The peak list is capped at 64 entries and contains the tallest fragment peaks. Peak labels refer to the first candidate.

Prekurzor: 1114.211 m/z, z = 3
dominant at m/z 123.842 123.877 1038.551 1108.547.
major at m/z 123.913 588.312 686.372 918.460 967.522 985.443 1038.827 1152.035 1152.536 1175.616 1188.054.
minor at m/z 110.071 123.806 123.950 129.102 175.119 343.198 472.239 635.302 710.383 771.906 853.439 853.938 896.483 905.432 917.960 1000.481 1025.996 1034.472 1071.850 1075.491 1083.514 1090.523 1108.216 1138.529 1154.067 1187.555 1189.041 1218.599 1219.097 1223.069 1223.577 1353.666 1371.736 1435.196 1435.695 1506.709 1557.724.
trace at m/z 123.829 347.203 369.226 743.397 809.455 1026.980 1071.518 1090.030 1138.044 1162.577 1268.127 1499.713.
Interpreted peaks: {"y1": 175.119, "y3": 347.203, "y6": 710.383, "y7": 809.455, "y8": 896.483, "y9": 967.522, "y10": 1038.551, "y11": 1175.616, "y11²⁺": 588.312, "y13": 1371.736, "y13²⁺": 686.372, "y14²⁺": 743.397, "y15²⁺": 771.906, "y16²⁺": 853.439, "y17²⁺": 917.960, "y19²⁺": 1025.996, "y20²⁺": 1090.030, "y21²⁺": 1154.067, "y22²⁺": 1218.599, "y23²⁺": 1268.127, "y25²⁺": 1353.666, "y26²⁺": 1435.196, "y27²⁺": 1499.713, "b3": 343.198, "b4": 472.239, "b5": 635.302, "b8": 905.432, "b9": 1034.472, "b10": 1162.577, "b13": 1506.709, "b17²⁺": 985.443, "b19²⁺": 1083.514, "b20²⁺": 1152.035, "b21²⁺": 1187.555, "b22²⁺": 1223.069, "precursor-H2O³⁺": 1108.216, "imm. H": 110.071, "y16²⁺ 13C": 853.938, "y17²⁺ 13C": 918.460, "y20²⁺ 13C": 1090.523, "b20²⁺ 13C": 1152.536, "b21²⁺ 13C": 1188.054, "y22²⁺ 13C": 1219.097, "b22²⁺ 13C": 1223.577, "y26²⁺ 13C": 1435.695}
Likeliest peptide: KVDEYGNVEKQTDEYGNPVHAASVTYVATR
Confidence: 99%
Modifications: none | Formula: C145H222N40O51 | Calculated mass: 3339.6008 Da | Explained intensity: 67% | Bond coverage: 21 of 29 | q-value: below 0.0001 | Precursor neutral mass: 3339.611 Da | Order taken from the database: K1-D3, G6-N7, T12-D13, P18-V19, T25-V27, A28-T29

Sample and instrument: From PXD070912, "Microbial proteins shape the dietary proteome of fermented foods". Sample details: material: tempeh; extract: SDS lysate, S-Trap tryptic peptides. Peptides were produced with trypsin as the protease. The spectra come from Orbitrap Exploris 480, and fragmentation was by HCD.